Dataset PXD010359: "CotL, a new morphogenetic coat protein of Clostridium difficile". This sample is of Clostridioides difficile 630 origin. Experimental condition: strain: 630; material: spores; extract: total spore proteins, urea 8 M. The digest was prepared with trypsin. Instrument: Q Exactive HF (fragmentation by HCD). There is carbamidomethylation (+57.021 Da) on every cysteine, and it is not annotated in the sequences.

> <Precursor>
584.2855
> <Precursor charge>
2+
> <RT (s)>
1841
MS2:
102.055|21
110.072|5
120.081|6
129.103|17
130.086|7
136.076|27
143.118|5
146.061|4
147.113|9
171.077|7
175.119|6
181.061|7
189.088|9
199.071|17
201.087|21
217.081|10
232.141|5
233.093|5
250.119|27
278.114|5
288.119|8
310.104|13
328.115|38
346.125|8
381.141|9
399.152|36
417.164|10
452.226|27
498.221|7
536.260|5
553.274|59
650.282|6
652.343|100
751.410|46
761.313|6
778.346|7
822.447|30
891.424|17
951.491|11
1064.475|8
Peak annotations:
mz,ion
175.119,y1
232.141,y2
452.226,y4
553.274,y5
652.343,y6
751.410,y7
822.447,y8
951.491,y9
217.081,b2
346.125,b3
417.164,b4
199.071,b2-18
328.115,b3-18
399.152,b4-18
498.221,b5-18
102.055,a1
189.088,a2
201.087,internal EA
278.114,internal GYG
288.119,internal SEA
136.076,immonium Y
Proposed sequence: ESEAVVTGYGR
Reliability: almost certain
Elemental formula: C49H78N14O19
Theoretical neutral mass: 1166.5568 Da
Matched intensity: 75%
Bonds covered: 8 of 10
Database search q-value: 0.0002
Species: Clostridioides difficile
Measured neutral mass: 1166.556 Da
Residues whose order the peaks leave open: E1-S2, G8-Y9